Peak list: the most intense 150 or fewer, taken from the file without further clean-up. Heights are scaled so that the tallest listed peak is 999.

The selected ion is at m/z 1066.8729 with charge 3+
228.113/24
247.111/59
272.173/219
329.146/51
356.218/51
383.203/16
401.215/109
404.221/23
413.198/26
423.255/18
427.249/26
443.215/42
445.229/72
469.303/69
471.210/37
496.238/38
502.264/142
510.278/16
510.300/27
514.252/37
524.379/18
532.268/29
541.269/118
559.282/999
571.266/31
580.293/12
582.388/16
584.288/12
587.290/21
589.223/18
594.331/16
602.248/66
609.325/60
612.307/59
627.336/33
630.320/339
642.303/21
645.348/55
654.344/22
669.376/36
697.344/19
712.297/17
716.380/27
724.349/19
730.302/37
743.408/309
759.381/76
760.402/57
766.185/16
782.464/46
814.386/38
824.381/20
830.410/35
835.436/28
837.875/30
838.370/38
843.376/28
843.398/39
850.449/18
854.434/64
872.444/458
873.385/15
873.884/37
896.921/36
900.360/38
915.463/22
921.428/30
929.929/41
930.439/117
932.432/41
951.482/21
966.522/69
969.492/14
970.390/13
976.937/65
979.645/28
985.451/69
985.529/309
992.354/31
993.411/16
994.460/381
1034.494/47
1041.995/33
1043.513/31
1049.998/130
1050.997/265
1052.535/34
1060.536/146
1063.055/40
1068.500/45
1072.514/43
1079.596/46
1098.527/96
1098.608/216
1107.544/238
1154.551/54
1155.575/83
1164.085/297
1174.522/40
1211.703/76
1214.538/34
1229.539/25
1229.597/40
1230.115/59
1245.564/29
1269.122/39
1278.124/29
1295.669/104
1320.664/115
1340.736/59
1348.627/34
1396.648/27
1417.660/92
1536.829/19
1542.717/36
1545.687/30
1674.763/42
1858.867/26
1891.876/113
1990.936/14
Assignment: TLTESLNN[+0.9840]GNEATAQEALELLIELAGTEPR
Confidence: 70%
Also possible: TLTESLNNGN[+0.9840]EATAQEALELLIELAGTEPR 25%
These differ only in where the modification sits.
Precursor neutral mass: 3197.597 Da
Peak assignments (top candidate): 272.173 -> y2 | 329.146 -> internal AQE | 356.218 -> internal LEL | 383.203 -> y3-H2O | 401.215 -> y3 | 443.215 -> internal EALE | 445.229 -> b4 | 469.303 -> internal LELL | 502.264 -> y4 | 514.252 -> b5-H2O | 532.268 -> b5 | 541.269 -> y5-H2O | 559.282 -> y5 | 612.307 -> y6-H2O | 627.336 -> b6-H2O | 630.320 -> y6 | 645.348 -> b6 | 743.408 -> y7 | 759.381 -> b7 | 854.434 -> y8-H2O | 872.444 -> y8 | 985.529 -> y9 | 1098.608 -> y10 | 1174.522 -> b11 | 1211.703 -> y11 | 1245.564 -> b12 | 1269.122 -> y24-NH3++ | 1340.736 -> y12 | 1417.660 -> b14 | 1545.687 -> b15 | 1674.763 -> b16 | 1858.867 -> b18

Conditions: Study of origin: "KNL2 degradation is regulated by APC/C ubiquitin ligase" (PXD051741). The sample was obtained from Arabidopsis thaliana. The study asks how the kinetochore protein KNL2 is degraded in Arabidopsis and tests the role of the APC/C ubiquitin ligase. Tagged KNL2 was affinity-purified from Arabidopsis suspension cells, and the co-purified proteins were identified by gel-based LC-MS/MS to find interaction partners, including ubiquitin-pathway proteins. Recorded for this sample: extract: IgG bead affinity purification, in-gel tryptic digest. Proteolysis was carried out with trypsin. Which instrument? maXis.